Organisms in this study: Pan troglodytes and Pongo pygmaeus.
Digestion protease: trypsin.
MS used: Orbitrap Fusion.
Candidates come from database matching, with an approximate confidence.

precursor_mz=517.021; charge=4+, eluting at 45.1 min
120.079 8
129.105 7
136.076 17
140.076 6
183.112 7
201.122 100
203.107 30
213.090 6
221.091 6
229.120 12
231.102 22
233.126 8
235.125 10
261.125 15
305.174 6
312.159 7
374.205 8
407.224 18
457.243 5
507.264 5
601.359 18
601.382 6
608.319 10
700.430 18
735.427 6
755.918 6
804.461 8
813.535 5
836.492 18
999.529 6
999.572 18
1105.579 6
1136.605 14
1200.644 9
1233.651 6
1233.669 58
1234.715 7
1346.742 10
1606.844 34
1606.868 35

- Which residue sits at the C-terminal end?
  Lysine (K)

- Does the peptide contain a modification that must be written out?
  Negative.

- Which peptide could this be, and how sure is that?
  DLTEPYIPHYTSLKPYK
Conf.: 0.99

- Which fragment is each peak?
  a2 (201.122) | y10 (1233.669) | y13 (1606.868) | y7 (836.492) | y3 (407.224) | Y immonium (136.076) | int. PY (261.125) | y9 (1136.605) | b2 (229.120) | y11 (1346.742) | y10-H2O 2+ (608.319) | int. PY-CO (233.126) | int. PYI (374.205) | b3-H2O (312.159) | y6 (735.427)

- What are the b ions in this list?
  b2.

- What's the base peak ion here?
  m/z 201.122 = a2; the first 2 residues (DL), charge 1+, minus CO.

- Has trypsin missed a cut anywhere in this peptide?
  Missed cleavages: none.

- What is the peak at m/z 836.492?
  What appears at m/z 836.492 is y7, namely the last 7 residues (TSLKPYK), charge 1+.